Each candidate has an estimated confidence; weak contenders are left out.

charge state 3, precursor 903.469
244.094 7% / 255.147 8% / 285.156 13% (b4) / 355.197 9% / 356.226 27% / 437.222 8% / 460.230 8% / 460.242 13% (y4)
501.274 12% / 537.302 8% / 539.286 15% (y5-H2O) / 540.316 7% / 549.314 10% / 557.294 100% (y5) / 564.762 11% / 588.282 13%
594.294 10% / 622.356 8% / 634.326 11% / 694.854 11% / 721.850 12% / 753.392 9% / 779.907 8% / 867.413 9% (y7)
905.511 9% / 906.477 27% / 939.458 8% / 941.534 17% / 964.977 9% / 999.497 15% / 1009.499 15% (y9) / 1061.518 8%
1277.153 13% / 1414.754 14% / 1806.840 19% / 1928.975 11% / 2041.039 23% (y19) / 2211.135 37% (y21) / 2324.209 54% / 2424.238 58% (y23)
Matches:
1. GVGAVNGLLGEAVGKDYVAAYFPPESK - 0.90
PTMs: none | Elemental formula: C124H190N30O38 | Intensity explained: 41% | Bond coverage: 7 of 26 | Source protein: Zinc metalloprotease (CCNA_03619, A0A0H3CCN8) | Protein positions: 378-404 | Protein's organism: Caulobacter vibrioides | Precursor neutral mass: 2707.385 Da | Order not shown by the fragments: G1-A4, V5-N6, G7-L8, L9-V18, Y21-F22, P24-K27

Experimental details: Material from Caulobacter vibrioides NA1000 was analysed. Conditions of this sample: strain: NA1000; material: whole cells. Digestion protease: trypsin. The experiment used timsTOF Pro as its mass spectrometer.